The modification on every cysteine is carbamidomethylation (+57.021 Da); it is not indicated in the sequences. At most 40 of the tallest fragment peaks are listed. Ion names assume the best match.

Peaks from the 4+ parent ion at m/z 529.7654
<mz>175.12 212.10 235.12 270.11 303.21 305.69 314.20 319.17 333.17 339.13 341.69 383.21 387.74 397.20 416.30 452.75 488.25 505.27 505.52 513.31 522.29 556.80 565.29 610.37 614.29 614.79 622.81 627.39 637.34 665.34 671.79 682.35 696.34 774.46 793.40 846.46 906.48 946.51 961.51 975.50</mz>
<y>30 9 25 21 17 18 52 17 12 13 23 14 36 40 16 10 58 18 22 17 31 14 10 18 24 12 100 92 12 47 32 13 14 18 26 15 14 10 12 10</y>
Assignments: {"175.12": "y1 +R", "303.21": "y2 +K", "416.30": "y3 +L", "627.39": "y5 +PN", "314.20": "y5²⁺", "774.46": "y6 +F", "387.74": "y6²⁺", "946.51": "y8 +GD", "522.29": "y9²⁺ +P", "665.34": "b5", "333.17": "b5²⁺", "793.40": "b6 +Q", "397.20": "b6²⁺", "906.48": "b7 +I", "671.79": "b11²⁺", "513.31": "y4-NH3", "610.37": "y5-NH3", "305.69": "y5-NH3²⁺", "556.80": "y10-H3PO4²⁺", "975.50": "b8-H3PO4", "488.25": "b8-H3PO4²⁺", "565.29": "b10-H3PO4²⁺", "622.81": "b11-H3PO4²⁺", "696.34": "b12-H3PO4²⁺", "637.34": "a5", "505.27": "parent-H3PO4⁴⁺", "212.10": "PN internal", "270.11": "PGD internal", "505.52": "parent-H3PO4⁴⁺+i"}
Best match: IEREHQIS[Phospho]PGDFPNLKR
Certainty: firm, 99%
Monoisotopic mass: 2115.0263 Da
Protein: EH domain-containing protein 3 (Ehd3, Q9QXY6)
Residues: 342-358
Species: Mus musculus
Measured neutral mass: 2115.032 Da

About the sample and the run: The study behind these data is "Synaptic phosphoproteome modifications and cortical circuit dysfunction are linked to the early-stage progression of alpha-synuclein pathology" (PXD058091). organism=Mus musculus. Sample conditions: strain: C57; material: sensorimotor cortex homogenate; treatment: monomeric alpha-synuclein (control); time: 3 months post-injection; extract: phosphopeptide enrichment (PolyMAC). The digesting enzyme was trypsin. Instrument: Orbitrap Fusion Lumos; fragmentation: HCD.